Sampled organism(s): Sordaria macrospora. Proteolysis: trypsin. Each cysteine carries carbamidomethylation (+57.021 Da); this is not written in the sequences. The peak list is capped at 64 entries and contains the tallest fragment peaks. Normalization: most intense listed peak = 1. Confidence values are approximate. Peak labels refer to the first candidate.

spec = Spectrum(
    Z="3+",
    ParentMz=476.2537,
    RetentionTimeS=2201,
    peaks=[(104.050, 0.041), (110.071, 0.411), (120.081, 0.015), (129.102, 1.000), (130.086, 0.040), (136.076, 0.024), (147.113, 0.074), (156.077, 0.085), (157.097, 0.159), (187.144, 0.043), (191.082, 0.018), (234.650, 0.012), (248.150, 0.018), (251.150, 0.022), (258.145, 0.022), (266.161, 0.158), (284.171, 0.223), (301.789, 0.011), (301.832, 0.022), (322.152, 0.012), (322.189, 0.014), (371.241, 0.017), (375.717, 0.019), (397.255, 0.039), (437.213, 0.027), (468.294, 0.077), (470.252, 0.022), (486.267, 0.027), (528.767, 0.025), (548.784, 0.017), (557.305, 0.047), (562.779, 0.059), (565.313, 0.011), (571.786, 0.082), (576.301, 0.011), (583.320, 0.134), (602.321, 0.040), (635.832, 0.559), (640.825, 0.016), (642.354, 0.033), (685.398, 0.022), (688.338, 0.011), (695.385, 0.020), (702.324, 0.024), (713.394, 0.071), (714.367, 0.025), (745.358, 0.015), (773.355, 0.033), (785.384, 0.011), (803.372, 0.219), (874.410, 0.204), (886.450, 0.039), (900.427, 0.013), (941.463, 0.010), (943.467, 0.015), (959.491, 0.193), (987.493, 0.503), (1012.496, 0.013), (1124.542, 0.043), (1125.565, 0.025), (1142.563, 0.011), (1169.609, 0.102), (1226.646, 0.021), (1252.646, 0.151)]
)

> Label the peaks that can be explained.
* 110.071 = imm. H
* 129.102 = a2
* 130.086 = y1-NH3
* 147.113 = y1
* 157.097 = b2
* 234.650 = y4 2+
* 251.150 = internal-IH
* 258.145 = b3
* 266.161 = y2-H2O
* 284.171 = y2
* 322.189 = internal-AIH
* 371.241 = internal-TIR
* 397.255 = y3
* 437.213 = internal-DAIH
* 468.294 = y4
* 470.252 = prec-H2O 3+
* 486.267 = internal-TIRD
* 528.767 = y9 2+
* 565.313 = y5-H2O
* 576.301 = y10-H2O 2+
* 583.320 = y5
* 635.832 = y11 2+
* 640.825 = b12 2+
* 642.354 = b6
* 685.398 = a7
* 695.385 = b7-H2O
* 713.394 = b7
* 714.367 = y6
* 900.427 = y8
* 1012.496 = b10-H2O
* 1125.565 = b11-H2O
* 1169.609 = y10
* 1252.646 = y11-H2O

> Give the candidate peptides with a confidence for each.
#1 GVTIRDAMDAIHK: very strong, 99%